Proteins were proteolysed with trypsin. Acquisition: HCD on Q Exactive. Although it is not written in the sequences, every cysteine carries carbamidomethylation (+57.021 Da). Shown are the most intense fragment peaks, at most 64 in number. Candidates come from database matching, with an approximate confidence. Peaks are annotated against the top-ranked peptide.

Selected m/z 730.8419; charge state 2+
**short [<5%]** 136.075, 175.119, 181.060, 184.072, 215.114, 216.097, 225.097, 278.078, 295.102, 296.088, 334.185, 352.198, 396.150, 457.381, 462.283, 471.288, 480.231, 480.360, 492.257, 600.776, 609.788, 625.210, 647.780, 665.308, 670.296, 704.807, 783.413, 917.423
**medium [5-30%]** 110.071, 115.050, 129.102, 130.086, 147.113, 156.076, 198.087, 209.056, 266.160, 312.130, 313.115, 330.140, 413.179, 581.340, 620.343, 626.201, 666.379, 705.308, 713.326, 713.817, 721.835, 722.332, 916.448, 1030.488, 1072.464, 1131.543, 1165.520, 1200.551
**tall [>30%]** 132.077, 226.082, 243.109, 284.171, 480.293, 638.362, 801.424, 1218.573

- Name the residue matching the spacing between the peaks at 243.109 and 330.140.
  Observed difference: 87.031. Matching residue: serine (S). Residue mass: 87.032.

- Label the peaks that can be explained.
  110.071 = imm. H, 129.102 = y1-18, 130.086 = y1-17, 136.075 = imm. Y, 147.113 = y1, 198.087 = int QS-18, 215.114 = a2, 216.097 = int QS, 225.097 = b2-18, 226.082 = b2-17, 243.109 = b2, 266.160 = y2-18, 284.171 = y2, 312.130 = b3-18, 313.115 = b3-17, 330.140 = b3, 334.185 = int PVH, 413.179 = b4-18, 462.283 = y4-18, 480.293 = y4, 581.340 = y5, 609.788 = y11(2+), 638.362 = y6, 665.308 = y12-17(2+), 721.835 = p-18(2+), 722.332 = p-17(2+), 783.413 = y7-18, 801.424 = y7, 916.448 = y8, 1030.488 = y9, 1131.543 = y10, 1218.573 = y11

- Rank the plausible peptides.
  NQSTNDYGTPVHK
ID confidence: almost certain
Runners-up: none

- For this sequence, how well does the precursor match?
  With a calculated m/z of 730.8419, the error comes to +0.1 ppm.

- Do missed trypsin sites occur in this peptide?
  None present.